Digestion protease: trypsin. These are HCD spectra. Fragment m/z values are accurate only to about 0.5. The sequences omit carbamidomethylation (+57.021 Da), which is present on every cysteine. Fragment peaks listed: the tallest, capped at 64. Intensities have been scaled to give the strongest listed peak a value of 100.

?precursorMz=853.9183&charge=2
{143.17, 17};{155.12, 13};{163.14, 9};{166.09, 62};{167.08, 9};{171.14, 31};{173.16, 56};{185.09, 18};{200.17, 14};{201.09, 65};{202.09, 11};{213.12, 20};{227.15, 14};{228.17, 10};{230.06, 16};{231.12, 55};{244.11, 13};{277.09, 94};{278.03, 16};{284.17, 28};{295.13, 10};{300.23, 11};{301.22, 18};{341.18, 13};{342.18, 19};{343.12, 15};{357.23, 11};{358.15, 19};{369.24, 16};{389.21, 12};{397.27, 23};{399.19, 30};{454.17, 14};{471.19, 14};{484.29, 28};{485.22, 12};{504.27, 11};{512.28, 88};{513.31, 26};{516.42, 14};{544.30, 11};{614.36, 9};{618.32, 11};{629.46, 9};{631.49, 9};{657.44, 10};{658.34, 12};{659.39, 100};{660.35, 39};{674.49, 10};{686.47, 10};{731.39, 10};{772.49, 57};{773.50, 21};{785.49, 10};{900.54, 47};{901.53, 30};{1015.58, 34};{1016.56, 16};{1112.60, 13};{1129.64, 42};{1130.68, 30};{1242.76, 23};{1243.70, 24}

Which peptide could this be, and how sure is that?
DPEGLFLQDNIVAEF
Conf.: very strong, 99%

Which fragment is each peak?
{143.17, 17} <?>;{155.12, 13} <?>;{163.14, 9} <?>;{166.09, 62} <y_1>;{167.08, 9} <?>;{171.14, 31} <?>;{173.16, 56} <?>;{185.09, 18} <a_2>;{200.17, 14} <?>;{201.09, 65} <?>;{202.09, 11} <?>;{213.12, 20} <b_2>;{227.15, 14} <?>;{228.17, 10} <?>;{230.06, 16} <?>;{231.12, 55} <?>;{244.11, 13} <?>;{277.09, 94} <?>;{278.03, 16} <?>;{284.17, 28} <?>;{295.13, 10} <y_2>;{300.23, 11} <?>;{301.22, 18} <?>;{341.18, 13} <?>;{342.18, 19} <b_3>;{343.12, 15} <?>;{357.23, 11} <?>;{358.15, 19} <?>;{369.24, 16} <?>;{389.21, 12} <?>;{397.27, 23} <?>;{399.19, 30} <b_4>;{454.17, 14} <?>;{471.19, 14} <?>;{484.29, 28} <a_5>;{485.22, 12} <?>;{504.27, 11} <?>;{512.28, 88} <b_5>;{513.31, 26} <b_5 isotope>;{516.42, 14} <?>;{544.30, 11} <?>;{614.36, 9} <?>;{618.32, 11} <?>;{629.46, 9} <?>;{631.49, 9} <?>;{657.44, 10} <?>;{658.34, 12} <?>;{659.39, 100} <b_6>;{660.35, 39} <b_6 isotope>;{674.49, 10} <?>;{686.47, 10} <?>;{731.39, 10} <?>;{772.49, 57} <b_7>;{773.50, 21} <b_7 isotope>;{785.49, 10} <?>;{900.54, 47} <b_8>;{901.53, 30} <b_8 isotope>;{1015.58, 34} <b_9>;{1016.56, 16} <b_9 isotope>;{1112.60, 13} <b_10-NH3>;{1129.64, 42} <b_10>;{1130.68, 30} <b_10 isotope>;{1242.76, 23} <b_11>;{1243.70, 24} <?>

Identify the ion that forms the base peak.
What appears at m/z 659.39 is b_6, namely the first 6 residues (DPEGLF), charge 1+.

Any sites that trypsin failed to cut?
Missed cleavages: none.

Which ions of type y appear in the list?
y1 and y2.

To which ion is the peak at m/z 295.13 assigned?
m/z 295.13 corresponds to y_2, i.e. the last 2 residues (EF), charge 1+.